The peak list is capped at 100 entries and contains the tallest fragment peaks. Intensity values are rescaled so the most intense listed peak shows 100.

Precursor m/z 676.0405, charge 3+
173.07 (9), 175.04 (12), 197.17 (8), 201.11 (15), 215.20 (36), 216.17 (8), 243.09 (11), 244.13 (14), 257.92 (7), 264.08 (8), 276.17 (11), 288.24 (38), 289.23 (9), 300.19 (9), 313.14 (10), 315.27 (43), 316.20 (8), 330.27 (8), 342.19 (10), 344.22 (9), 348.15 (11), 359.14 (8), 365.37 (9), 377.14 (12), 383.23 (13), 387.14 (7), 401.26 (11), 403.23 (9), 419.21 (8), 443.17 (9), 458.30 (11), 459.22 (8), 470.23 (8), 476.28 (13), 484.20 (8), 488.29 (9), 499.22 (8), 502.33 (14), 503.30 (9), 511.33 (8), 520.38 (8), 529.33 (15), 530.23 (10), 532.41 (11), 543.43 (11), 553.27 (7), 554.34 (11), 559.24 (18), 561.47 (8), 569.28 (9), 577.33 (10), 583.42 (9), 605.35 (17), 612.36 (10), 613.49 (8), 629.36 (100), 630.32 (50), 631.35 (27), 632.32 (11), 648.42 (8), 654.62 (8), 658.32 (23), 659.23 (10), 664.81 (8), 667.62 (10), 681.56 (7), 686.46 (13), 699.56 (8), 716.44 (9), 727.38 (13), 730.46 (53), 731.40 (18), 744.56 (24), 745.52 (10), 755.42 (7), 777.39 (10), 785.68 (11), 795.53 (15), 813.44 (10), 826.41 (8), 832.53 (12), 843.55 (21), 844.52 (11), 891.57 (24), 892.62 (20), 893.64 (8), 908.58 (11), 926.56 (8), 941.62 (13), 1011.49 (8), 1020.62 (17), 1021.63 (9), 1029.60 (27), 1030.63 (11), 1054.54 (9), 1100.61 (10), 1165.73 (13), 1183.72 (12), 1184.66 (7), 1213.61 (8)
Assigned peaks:
y1	175.04
a2	215.20
y2	288.24
y5++	315.27
b3	344.22
y3	403.23
y4	532.41
b5-H2O	554.34
y5-NH3	612.36
y5	629.36
y5 M+1	630.32
b13++	699.56
y6	730.46
y6 M+1	731.40
y14++	785.68
b7-H2O	795.53
b7	813.44
y7	843.55
y7 M+1	844.52
b8-H2O	908.58
y9	1029.60
y9 M+1	1030.63
y10	1100.61
b11-H2O	1165.73
b11	1183.72
b11 M+1	1184.66
y11	1213.61
Assignment: ELTLDKLLAGELTPEDLR (prob. 0.99)
Monoisotopic mass: 2025.0994 Da; Precursor mass error: +0.1 ppm; Intensity explained: 42%; Bonds covered: 12 of 17; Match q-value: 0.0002; Neutral mass: 2025.100 Da; Order not fixed by the main ion series: E1-T3, D5-L7, G10-E11

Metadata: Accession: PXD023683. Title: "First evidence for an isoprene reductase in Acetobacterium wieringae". The sample: organism: enrichment culture (Acetobacterium wieringae and Comamonas sp.); material: cells; medium: H2/bicarbonate minimal medium; treatment: isoprene; time: 10 days. The protein sample was treated with trypsin for digestion. For these measurements the instrument was Orbitrap Fusion Lumos and fragmentation was done by HCD. Expect fragment mass errors of up to 0.5 m/z.